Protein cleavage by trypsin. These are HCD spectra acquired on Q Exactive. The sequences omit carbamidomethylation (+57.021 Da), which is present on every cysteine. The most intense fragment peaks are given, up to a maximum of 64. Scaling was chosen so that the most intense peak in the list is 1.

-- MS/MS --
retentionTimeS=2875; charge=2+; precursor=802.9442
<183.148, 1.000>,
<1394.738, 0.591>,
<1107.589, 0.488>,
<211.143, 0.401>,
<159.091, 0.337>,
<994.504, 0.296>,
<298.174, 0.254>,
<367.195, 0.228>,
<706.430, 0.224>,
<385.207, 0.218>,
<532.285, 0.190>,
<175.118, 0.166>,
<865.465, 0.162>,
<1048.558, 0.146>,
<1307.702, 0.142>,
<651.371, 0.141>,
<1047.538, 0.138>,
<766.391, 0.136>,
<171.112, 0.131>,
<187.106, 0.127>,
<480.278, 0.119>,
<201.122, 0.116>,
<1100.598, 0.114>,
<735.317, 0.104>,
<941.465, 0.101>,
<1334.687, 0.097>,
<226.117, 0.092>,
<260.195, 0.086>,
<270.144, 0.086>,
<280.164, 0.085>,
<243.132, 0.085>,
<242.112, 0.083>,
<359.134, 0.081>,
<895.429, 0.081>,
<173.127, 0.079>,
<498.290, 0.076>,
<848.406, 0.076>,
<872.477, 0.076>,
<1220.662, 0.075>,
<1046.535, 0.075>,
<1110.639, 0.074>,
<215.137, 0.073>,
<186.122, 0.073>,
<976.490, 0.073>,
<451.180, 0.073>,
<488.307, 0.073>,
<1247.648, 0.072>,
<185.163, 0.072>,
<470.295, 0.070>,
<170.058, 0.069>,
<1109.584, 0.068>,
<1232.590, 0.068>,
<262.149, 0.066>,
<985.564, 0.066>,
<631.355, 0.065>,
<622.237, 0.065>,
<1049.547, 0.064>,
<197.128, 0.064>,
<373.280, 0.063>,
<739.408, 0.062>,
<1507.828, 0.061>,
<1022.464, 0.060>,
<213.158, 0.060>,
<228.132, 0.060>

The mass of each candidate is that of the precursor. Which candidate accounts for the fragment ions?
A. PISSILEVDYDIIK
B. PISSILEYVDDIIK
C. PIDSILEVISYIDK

Option: A; peptide: PISSILEVDYDIIK. Ion matches (b and y): 17 for A, 15 for B and 3 for C.

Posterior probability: 0.99
Peak identities:
- 173.127: internal-IS-CO
- 183.148: a2
- 201.122: internal-IS
- 211.143: b2
- 215.137: internal-LE-CO
- 243.132: internal-LE
- 260.195: y2
- 280.164: b3-H2O
- 298.174: b3
- 367.195: b4-H2O
- 373.280: y3
- 385.207: b4
- 470.295: y4-H2O
- 480.278: b5-H2O
- 488.307: y4
- 498.290: b5
- 651.371: y5
- 766.391: y6
- 865.465: y7
- 976.490: y8-H2O
- 994.504: y8
- 1107.589: y9
- 1220.662: y10
- 1232.590: b11
- 1307.702: y11
- 1394.738: y12
- 1507.828: y13